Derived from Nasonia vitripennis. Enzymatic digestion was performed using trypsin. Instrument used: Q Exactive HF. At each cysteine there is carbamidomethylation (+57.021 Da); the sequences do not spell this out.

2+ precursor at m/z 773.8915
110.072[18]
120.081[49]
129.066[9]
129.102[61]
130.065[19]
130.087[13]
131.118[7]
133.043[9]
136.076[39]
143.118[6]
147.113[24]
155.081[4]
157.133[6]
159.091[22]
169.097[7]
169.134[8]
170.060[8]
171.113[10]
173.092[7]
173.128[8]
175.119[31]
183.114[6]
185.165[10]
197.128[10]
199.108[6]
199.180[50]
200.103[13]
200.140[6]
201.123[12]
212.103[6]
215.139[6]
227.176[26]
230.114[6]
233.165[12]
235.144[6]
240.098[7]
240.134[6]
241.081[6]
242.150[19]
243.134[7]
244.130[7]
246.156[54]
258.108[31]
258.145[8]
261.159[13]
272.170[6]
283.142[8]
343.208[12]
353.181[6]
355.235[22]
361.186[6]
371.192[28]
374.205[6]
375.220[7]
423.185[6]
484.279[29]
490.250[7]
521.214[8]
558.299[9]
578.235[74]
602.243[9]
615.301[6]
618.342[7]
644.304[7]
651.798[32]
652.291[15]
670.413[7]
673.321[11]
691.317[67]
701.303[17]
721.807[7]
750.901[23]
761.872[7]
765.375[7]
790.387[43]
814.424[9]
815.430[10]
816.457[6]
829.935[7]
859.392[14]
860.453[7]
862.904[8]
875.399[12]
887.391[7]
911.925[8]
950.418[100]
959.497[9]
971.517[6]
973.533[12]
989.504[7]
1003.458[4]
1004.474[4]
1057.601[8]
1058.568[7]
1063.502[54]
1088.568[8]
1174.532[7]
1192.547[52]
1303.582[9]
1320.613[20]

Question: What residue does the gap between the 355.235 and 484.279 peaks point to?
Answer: Peak-to-peak difference 129.044; matches glutamate (E), residue mass 129.043.

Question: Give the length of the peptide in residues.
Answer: A total of 13 residues.

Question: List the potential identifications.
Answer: LLQELCVLGCDAR, probability 0.99

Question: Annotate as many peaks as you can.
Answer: 133.04 (imm C(cam)), 143.12 (int(LG-CO)), 171.11 (int(LG)), 175.12 (y1), 199.18 (a2), 215.14 (int(EL-CO)), 227.18 (b2), 230.11 (int(QE-CO)), 240.10 (int(QE-H2O)), 242.15 (int(LQ)), 243.13 (int(EL)), 246.16 (y2), 258.11 (int(QE)), 353.18 (int(LQE-H2O)), 355.24 (b3), 361.19 (y3), 371.19 (int(LQE)), 484.28 (b4), 521.21 (y4), 578.24 (y5), 651.80 (y11-H2O 2+), 652.29 (y11-NH3 2+), 691.32 (y6), 765.38 (prec-NH3 2+), 790.39 (y7), 950.42 (y8), 1063.50 (y9), 1174.53 (y10-H2O), 1192.55 (y10), 1303.58 (y11-NH3), 1320.61 (y11)

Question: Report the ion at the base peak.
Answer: The signal at m/z 950.418 is annotated y8: the last 8 residues (CVLGCDAR), charge 1+.

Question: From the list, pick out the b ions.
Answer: b2, b3 and b4.

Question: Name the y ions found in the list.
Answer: y1, y2, y3, y4, y5, y6, y7, y8, y9, y10 and y11.